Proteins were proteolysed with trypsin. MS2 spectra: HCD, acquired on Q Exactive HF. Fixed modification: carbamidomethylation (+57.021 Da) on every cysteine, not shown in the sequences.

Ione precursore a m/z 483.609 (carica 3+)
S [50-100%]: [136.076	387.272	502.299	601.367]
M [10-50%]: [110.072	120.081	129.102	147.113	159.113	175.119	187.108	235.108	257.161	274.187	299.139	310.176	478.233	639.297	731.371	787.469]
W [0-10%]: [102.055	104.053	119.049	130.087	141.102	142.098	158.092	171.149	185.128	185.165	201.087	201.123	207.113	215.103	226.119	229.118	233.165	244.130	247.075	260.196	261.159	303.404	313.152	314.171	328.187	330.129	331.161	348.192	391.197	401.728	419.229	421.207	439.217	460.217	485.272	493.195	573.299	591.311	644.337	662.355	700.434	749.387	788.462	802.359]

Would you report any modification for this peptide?
The answer is no.

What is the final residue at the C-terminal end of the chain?
The residue is arginine (R).

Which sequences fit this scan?
DKSFLASVVDIVR
Conf.: 0.99

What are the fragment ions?
120.08 imm(F) | 158.09 y1-NH3 | 159.11 internal SV-CO | 175.12 y1 | 185.13 internal LA | 187.11 internal SV | 201.12 internal DI-CO | 207.11 internal SF-CO | 215.10 internal VD | 226.12 b2-H2O | 229.12 internal DI | 233.17 internal FL-CO | 235.11 internal SF | 244.13 b2 | 257.16 y2-NH3 | 261.16 internal FL | 274.19 y2 | 313.15 b3-H2O | 314.17 internal VVD | 328.19 internal VDI | 331.16 b3 | 348.19 internal SFL | 387.27 y3 | 419.23 internal SFLA | 460.22 b4-H2O | 478.23 b4 | 485.27 y4-NH3 | 502.30 y4 | 573.30 b5-H2O | 591.31 b5 | 601.37 y5 | 644.34 b6-H2O | 662.36 b6 | 700.43 y6 | 731.37 b7-H2O | 749.39 b7 | 787.47 y7